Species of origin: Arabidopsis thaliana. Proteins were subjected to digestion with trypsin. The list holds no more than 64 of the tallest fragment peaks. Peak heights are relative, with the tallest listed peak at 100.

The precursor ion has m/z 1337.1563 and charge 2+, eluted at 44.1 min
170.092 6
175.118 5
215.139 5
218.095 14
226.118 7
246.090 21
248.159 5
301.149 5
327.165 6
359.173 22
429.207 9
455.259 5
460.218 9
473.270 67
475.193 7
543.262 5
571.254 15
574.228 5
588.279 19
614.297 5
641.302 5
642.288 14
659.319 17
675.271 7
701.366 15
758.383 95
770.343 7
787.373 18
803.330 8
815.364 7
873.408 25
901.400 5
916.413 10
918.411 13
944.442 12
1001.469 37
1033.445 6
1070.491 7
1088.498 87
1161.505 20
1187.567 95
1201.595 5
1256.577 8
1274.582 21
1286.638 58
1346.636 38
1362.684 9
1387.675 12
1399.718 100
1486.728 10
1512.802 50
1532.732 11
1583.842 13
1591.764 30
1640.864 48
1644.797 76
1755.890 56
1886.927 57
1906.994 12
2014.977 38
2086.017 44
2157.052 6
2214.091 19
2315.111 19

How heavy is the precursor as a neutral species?
2672.298 Da, from (m/z − 1.00728) × 2.

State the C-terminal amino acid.
K, lysine.

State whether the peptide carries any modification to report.
No reportable modification.

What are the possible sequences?
NMITGAAQMDGAILVVSGADGPMPQTK (prob. 99%)

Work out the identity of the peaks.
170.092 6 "none"
175.118 5 "none"
215.139 5 "internal IT"
218.095 14 "a2"
226.118 7 "internal PQ"
246.090 21 "b2"
248.159 5 "y2"
301.149 5 "internal TGAA"
327.165 6 "internal PQT"
359.173 22 "b3"
429.207 9 "none"
455.259 5 "y4-H2O"
460.218 9 "b4"
473.270 67 "y4"
475.193 7 "none"
543.262 5 "none"
571.254 15 "b6-NH3"
574.228 5 "none"
588.279 19 "b6"
614.297 5 "none"
641.302 5 "b7-H2O"
642.288 14 "b7-NH3"
659.319 17 "b7"
675.271 7 "none"
701.366 15 "y6"
758.383 95 "y7"
770.343 7 "b8-NH3"
787.373 18 "b8"
803.330 8 "none"
815.364 7 "none"
873.408 25 "y8"
901.400 5 "none"
916.413 10 "none"
918.411 13 "b9"
944.442 12 "y9"
1001.469 37 "y10"
1033.445 6 "b10"
1070.491 7 "y11-H2O"
1088.498 87 "y11"
1161.505 20 "b12"
1187.567 95 "y12"
1201.595 5 "none"
1256.577 8 "b13-H2O"
1274.582 21 "b13"
1286.638 58 "y13"
1346.636 38 "none"
1362.684 9 "none"
1387.675 12 "b14"
1399.718 100 "y14"
1486.728 10 "b15"
1512.802 50 "y15"
1532.732 11 "none"
1583.842 13 "y16"
1591.764 30 "none"
1640.864 48 "y17"
1644.797 76 "none"
1755.890 56 "y18"
1886.927 57 "y19"
1906.994 12 "none"
2014.977 38 "y20"
2086.017 44 "y21"
2157.052 6 "y22"
2214.091 19 "y23"
2315.111 19 "y24"

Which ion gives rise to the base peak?
That's y14 at m/z 1399.718, in other words the last 14 residues (LVVSGADGPMPQTK), charge 1+.